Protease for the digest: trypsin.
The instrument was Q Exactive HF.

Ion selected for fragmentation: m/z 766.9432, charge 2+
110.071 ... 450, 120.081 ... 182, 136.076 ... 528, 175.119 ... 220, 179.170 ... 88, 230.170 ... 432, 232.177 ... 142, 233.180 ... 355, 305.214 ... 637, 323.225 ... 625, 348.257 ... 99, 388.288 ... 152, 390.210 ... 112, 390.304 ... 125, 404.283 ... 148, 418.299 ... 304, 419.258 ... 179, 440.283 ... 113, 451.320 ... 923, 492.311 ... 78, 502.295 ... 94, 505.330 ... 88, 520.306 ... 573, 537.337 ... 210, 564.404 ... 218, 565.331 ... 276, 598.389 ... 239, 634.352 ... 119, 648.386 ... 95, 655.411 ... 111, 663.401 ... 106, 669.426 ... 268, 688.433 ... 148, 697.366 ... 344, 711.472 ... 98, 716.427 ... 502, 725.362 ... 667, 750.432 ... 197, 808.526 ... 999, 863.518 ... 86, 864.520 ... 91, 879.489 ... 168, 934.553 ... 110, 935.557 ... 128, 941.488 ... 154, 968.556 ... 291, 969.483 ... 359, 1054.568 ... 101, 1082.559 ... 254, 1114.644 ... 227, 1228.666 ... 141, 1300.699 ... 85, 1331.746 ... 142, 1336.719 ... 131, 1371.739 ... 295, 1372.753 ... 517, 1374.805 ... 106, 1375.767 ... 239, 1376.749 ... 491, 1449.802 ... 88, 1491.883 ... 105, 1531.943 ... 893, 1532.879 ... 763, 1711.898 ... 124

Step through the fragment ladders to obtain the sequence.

At charge 2+, a precursor m/z of 766.9432 gives a neutral mass of 1531.872 Da.

For the y series, read from the C-terminus and start from water plus a proton (19.018):
y1 451.320: +432.302 = K(+304.21)
y2 564.404: +113.084 = L/I
y3 711.472: +147.068 = F
y4 808.526: +97.054 = P
y5 968.556: +160.030 = C(+57.02)
From the end of the y ladder to the whole peptide (MH+): 564.32 = a gap that could be L/I + M(+15.99), or P + Y, after taking off the terminal +304.21

b ions in order from the N-terminus, measured from a proton (1.007):
b2 565.331: +564.324 = a gap that could be L/I + M(+15.99), or P + Y, after taking off the terminal +304.21
b3 725.362: +160.031 = C(+57.02)
b5 969.483: +244.121 = a gap that could be F + P, or L/I + M
b6 1082.559: +113.076 = L/I
Delta (MH+ - H2O - last b): 432.31 = K(+304.21)

Reading, N- to C-terminus: [564.324 Da]C[Carbamidomethyl]PFLK[TMTpro] (unresolved stretches are given as masses). L = Leu or Ile.

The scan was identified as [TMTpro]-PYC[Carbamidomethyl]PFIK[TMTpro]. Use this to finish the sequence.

564.324 Da is [TMTpro]-PY, whose residues add up to 564.323.
Calculated mass 1531.872 Da; observed 1531.872 Da.

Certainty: 98%
Fragment matches: 120.081: Imm-F, 136.076: Imm-Y, 305.214: cleaved tag, 451.320: y1, 537.337: a2, 564.404: y2, 565.331: b2, 697.366: a3, 711.472: y3, 725.362: b3, 808.526: y4, 941.488: a5, 968.556: y5, 969.483: b5, 1054.568: a6, 1082.559: b6, 1532.879: precursor